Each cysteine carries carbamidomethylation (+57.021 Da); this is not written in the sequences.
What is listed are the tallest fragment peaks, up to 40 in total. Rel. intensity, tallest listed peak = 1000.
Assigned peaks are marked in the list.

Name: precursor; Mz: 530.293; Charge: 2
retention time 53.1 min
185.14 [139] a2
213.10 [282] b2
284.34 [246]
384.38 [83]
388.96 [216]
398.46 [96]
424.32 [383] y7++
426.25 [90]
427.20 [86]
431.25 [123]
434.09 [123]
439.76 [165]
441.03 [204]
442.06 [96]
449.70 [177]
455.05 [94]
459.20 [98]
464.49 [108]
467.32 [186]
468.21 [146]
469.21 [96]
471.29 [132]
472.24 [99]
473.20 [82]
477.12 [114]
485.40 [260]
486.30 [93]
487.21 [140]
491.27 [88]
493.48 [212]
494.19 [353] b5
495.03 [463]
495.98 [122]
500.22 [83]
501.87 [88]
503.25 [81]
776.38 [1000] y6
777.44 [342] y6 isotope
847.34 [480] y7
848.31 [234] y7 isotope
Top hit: VLAPLFEDR (highly likely)
PTMs: none; Chemical formula: C49H78N12O14; Calculated monoisotopic mass: 1058.5760 Da; Backbone bonds with an ion: 3 of 8; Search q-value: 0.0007; From protein: P-type Zn(2+) transporter (cadA-III, Q88CP1); Species: Pseudomonas putida; Observed mass: 1058.571 Da

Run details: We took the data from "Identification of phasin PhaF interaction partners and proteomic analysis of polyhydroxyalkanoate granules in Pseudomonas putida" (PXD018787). Organism(s): Pseudomonas putida KT2440. The study identifies proteins interacting with the PHA granule phasin PhaF in Pseudomonas putida KT2440 by His6-PhaF pull-down compared with no-bait controls on Ni-Sepharose. Separately, the PHA granule-associated proteome was determined using granules isolated by glycerol or sucrose gradient methods from cells grown under nitrogen-limited, PHA-accumulating conditions. Pull-down eluates or isolated PHA granules run briefly on SDS-PAGE, two gel slices trypsin-digested; nanoLC on Acclaim PepMap C18 (110 min gradient), LTQ-Orbitrap Velos positive mode, top-15 CID. Sample details: strain: KT2440; material: PHA granules; medium: M63 nitrogen-limited minimal medium with 15 mM sodium octanoate; time: 24 hours; extract: glycerol gradient granule isolation. Proteolysis was carried out with trypsin. Tandem mass spectra were obtained on LTQ Orbitrap Velos by means of CID fragmentation. Low-resolution MS/MS; allow 0.5 m/z on fragment masses.